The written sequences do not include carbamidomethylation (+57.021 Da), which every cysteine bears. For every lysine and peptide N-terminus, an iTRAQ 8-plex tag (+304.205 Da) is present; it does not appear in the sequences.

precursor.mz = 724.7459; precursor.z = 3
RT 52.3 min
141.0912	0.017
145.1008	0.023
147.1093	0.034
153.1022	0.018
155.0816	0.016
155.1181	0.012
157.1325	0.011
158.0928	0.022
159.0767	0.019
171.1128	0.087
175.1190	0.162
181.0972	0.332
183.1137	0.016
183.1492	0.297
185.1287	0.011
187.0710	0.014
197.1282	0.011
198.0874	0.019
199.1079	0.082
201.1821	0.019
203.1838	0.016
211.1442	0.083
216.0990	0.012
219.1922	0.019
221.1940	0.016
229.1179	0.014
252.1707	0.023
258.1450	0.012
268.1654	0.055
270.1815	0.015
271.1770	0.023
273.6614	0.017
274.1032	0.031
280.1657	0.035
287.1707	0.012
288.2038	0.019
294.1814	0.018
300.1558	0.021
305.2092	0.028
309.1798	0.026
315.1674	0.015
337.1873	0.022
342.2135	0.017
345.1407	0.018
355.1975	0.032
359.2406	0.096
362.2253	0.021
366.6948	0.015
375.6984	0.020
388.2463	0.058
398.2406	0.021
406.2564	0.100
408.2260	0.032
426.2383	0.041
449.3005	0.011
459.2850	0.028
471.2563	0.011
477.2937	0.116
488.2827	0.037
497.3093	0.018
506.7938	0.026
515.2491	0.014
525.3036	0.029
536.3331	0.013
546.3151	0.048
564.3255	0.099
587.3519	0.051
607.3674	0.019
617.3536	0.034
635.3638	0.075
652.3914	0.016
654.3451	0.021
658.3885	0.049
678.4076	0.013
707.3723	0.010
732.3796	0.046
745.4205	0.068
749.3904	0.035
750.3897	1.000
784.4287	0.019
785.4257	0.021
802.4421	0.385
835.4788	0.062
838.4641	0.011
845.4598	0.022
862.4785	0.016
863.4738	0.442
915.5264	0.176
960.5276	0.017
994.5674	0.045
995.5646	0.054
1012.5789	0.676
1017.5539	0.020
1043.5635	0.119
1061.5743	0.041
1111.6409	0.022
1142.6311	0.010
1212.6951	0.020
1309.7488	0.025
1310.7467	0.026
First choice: TASADLPTVPLGSAVEAIR
Reliability: 99%
Mods: only the fixed ones
Calculated mass: 2171.2105 Da
Neutral mass: 2171.216 Da
Residues whose order the peaks leave open: none
Fragment annotation: 175.1190 y1, 288.2038 y2, 359.2406 y3, 488.2827 y4, 587.3519 y5, 294.1814 y5²⁺, 658.3885 y6, 745.4205 y7, 802.4421 y8, 915.5264 y9, 1012.5789 y10, 506.7938 y10²⁺, 1111.6409 y11, 1212.6951 y12, 1309.7488 y13, 406.2564 b1, 477.2937 b2, 564.3255 b3, 635.3638 b4, 750.3897 b5, 863.4738 b6, 960.5276 b7, 1061.5743 b8, 158.0928 y1-NH3, 271.1770 y2-NH3, 342.2135 y3-NH3, 471.2563 y4-NH3, 784.4287 y8-H2O, 994.5674 y10-H2O, 459.2850 b2-H2O, 546.3151 b3-H2O, 617.3536 b4-H2O, 732.3796 b5-H2O, 845.4598 b6-H2O, 1043.5635 b8-H2O, 1142.6311 b9-H2O, 449.3005 a2, 536.3331 a3, 607.3674 a4, 835.4788 a6, 157.1325 internal-AI-CO, 159.0767 internal-AS, 171.1128 internal-LG, 181.0972 internal-PT-H2O, 183.1492 internal-LP-CO, 185.1287 internal-AI, 187.0710 internal-AD, 197.1282 internal-VP, 198.0874 internal-GSA-H2O, 199.1079 internal-PT, 211.1442 internal-LP, 216.0990 internal-GSA, 229.1179 internal-DL, 258.1450 internal-LGS, 268.1654 internal-PLG, 274.1032 internal-SAD, 300.1558 internal-ADL, 315.1674 internal-GSAV, 345.1407 internal-ASAD, 355.1975 internal-PLGS, 426.2383 internal-PLGSA, 525.3036 internal-PLGSAV, 995.5646 y10-H2O M+1, 1310.7467 y13 M+1

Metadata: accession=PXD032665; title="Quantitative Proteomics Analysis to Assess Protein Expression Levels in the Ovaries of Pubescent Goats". Species sampled: Capra hircus. Recorded for this sample: strain: Anhui white goat; material: ovary; itraq mix: prepubertal and pubertal ovaries. The peptides result from digestion with trypsin. The peptides were measured on Q Exactive HF.